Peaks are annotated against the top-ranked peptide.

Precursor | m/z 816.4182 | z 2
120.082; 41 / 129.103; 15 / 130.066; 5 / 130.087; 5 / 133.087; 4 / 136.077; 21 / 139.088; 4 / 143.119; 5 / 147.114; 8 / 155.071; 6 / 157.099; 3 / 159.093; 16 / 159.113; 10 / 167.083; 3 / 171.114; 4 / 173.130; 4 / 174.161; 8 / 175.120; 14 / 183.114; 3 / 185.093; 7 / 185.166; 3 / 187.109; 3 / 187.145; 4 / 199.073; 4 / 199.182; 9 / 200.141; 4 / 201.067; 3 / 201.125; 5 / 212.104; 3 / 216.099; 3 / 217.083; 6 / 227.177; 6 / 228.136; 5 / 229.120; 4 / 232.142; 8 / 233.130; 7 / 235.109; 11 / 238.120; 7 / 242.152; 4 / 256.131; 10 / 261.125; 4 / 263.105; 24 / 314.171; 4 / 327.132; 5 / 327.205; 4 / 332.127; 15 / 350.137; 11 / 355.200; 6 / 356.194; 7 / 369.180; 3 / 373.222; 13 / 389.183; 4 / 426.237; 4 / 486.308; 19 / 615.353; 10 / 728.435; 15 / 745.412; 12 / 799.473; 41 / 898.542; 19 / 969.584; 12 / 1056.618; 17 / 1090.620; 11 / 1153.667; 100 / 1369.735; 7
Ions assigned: 175.120: y1 | 373.222: y3 | 486.308: y4 | 615.353: y5 | 728.435: y6 | 799.473: y7 | 898.542: y8 | 969.584: y9 | 1056.618: y10 | 1153.667: y11 | 1369.735: y13 | 263.105: b2 | 350.137: b3 | 356.194: y3-NH3 | 332.127: b3-H2O | 235.109: a2 | 143.119: int. AV-CO | 157.099: int. PS-CO | 167.083: int. PS-H2O | 171.114: int. AV | 185.093: int. PS | 199.073: int. SE-H2O | 217.083: int. SE | 238.120: int. PSA-H2O | 242.152: int. AVA | 256.131: int. PSA | 355.200: int. PSAV | 426.237: int. PSAVA | 120.082: imm(F)
Candidate sequences: {"FDSEPSAVALELPTR": 0.99}
PTMs: none
Calculated monoisotopic mass: 1630.8203 Da
Mass error: +1.0 ppm
Source protein: Protein SON (SON, P18583)
Residues: 158-172
Protein's organism: Homo sapiens

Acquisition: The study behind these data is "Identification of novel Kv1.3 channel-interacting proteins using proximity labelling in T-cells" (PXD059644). Sample origin: Homo sapiens. Conditions of this sample: strain: Jurkat clone E6-1; material: cells; medium: RPMI-1640 with 10% FBS. Digested with trypsin. These spectra were measured on Q Exactive. Fragments with a clear isotope pattern were recalculated as singly charged ions.